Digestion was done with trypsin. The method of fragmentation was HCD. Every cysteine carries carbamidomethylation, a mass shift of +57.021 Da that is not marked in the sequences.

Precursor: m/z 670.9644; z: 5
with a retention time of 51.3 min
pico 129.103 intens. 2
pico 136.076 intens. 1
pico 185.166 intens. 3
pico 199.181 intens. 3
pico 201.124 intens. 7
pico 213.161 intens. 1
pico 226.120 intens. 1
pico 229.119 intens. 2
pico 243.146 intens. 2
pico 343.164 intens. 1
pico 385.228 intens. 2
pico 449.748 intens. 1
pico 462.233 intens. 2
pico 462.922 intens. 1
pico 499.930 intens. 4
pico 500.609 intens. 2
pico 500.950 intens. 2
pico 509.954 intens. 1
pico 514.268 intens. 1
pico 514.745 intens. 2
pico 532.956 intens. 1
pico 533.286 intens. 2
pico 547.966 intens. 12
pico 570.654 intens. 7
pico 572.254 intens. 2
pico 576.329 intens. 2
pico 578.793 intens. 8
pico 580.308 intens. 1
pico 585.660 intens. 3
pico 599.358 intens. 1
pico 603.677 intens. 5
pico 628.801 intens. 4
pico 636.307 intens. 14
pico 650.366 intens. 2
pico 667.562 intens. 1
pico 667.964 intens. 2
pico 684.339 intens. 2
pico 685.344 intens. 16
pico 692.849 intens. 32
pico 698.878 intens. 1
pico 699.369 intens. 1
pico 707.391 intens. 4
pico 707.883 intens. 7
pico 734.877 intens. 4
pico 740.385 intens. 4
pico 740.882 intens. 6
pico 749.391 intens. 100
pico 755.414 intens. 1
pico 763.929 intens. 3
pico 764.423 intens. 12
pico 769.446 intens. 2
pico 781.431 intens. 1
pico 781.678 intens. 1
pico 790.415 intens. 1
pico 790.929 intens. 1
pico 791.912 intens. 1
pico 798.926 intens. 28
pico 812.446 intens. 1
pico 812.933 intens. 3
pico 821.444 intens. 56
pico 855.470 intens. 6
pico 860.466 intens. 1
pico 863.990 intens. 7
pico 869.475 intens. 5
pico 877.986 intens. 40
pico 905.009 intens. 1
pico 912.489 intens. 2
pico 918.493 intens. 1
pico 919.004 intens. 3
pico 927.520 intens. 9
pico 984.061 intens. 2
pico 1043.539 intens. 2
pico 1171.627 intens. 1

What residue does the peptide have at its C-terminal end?
The residue is lysine (K).

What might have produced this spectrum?
DINKKFSVRYYLNLVLIDEEERRYFK [99%]

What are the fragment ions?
{"129.10": "y1-18", "136.08": "Imm-Y", "185.17": "internal LV-28", "201.12": "a2", "213.16": "internal LV", "229.12": "b2", "243.15": "internal NK", "343.16": "b3", "385.23": "y5^2", "449.75": "y6^2", "462.23": "y10^3", "499.93": "y11^3", "509.95": "b12^3", "514.27": "y7^2", "532.96": "y12^3", "533.29": "y12^3 isotope", "547.97": "b13^3", "570.65": "y13^3", "578.79": "y8^2", "585.66": "b14^3", "599.36": "b5", "636.31": "y9^2", "667.56": "precursor-17^5", "684.34": "y10-17^2", "692.85": "y10^2", "698.88": "b11-18^2", "699.37": "b11-17^2", "707.88": "b11^2", "740.39": "y11-18^2", "740.88": "y11-17^2", "749.39": "y11^2", "755.41": "b12-18^2", "764.42": "b12^2", "769.45": "y5", "790.42": "y12-17^2", "798.93": "y12^2", "812.45": "b13-18^2", "812.93": "b13-17^2", "821.44": "b13^2", "855.47": "y13^2", "869.48": "b14-17^2", "877.99": "b14^2", "912.49": "y14^2", "919.00": "b15-17^2", "927.52": "b15^2", "984.06": "b16^2"}